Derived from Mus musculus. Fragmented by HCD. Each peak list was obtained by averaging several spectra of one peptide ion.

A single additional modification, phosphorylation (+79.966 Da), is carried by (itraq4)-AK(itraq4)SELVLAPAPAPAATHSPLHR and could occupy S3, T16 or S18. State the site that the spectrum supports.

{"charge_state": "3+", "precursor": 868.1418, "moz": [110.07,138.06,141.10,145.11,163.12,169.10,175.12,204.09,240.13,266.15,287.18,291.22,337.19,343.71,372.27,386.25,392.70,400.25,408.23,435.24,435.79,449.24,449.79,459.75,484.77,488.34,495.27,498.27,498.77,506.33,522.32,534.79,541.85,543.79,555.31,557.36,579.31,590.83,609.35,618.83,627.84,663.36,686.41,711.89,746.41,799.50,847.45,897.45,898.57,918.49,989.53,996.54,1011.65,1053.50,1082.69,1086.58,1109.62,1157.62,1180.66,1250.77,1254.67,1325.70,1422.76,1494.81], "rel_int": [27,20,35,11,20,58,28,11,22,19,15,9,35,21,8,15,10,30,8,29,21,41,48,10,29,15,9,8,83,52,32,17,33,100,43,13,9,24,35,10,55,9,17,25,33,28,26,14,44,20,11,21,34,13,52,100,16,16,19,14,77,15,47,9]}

The evidence from b6 2+ at 498.77, y10 2+ at 543.79 and y10 at 1086.58 fits S3 and not T16. Agreement with b6 2+ at 498.77, y10 2+ at 543.79 and y10 at 1086.58 is found for S3 but not for S18. S3 bears the modification, and the peptide is (itraq4)-AK(itraq4)S(ph)ELVLAPAPAPAATHSPLHR.

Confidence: 0.99
Peaks accounted for: [(175.12, "y1"), (522.32, "y4"), (609.35, "y5"), (746.41, "y6"), (847.45, "y7"), (918.49, "y8"), (459.75, "y8 2+"), (989.53, "y9"), (495.27, "y9 2+"), (1086.58, "y10"), (543.79, "y10 2+"), (1157.62, "y11"), (579.31, "y11 2+"), (1254.67, "y12"), (627.84, "y12 2+"), (1325.70, "y13"), (663.36, "y13 2+"), (1422.76, "y14"), (711.89, "y14 2+"), (488.34, "b2"), (392.70, "b4 2+"), (449.24, "b5 2+"), (996.54, "b6"), (498.77, "b6 2+"), (1109.62, "b7"), (555.31, "b7 2+"), (1180.66, "b8"), (590.83, "b8 2+"), (534.79, "y10-H2O 2+"), (618.83, "y12-H2O 2+"), (557.36, "b3-H3PO4"), (686.41, "b4-H3PO4"), (343.71, "b4-H3PO4 2+"), (799.50, "b5-H3PO4"), (400.25, "b5-H3PO4 2+"), (898.57, "b6-H3PO4"), (449.79, "b6-H3PO4 2+"), (1011.65, "b7-H3PO4"), (506.33, "b7-H3PO4 2+"), (1082.69, "b8-H3PO4"), (541.85, "b8-H3PO4 2+"), (1250.77, "b10-H3PO4"), (141.10, "int. AP-CO"), (169.10, "int. AP"), (240.13, "int. APA"), (266.15, "int. PAP"), (337.19, "int. APAP"), (408.23, "int. PAPAA"), (435.24, "int. HSPL"), (110.07, "imm H"), (145.11, "cleaved tag")]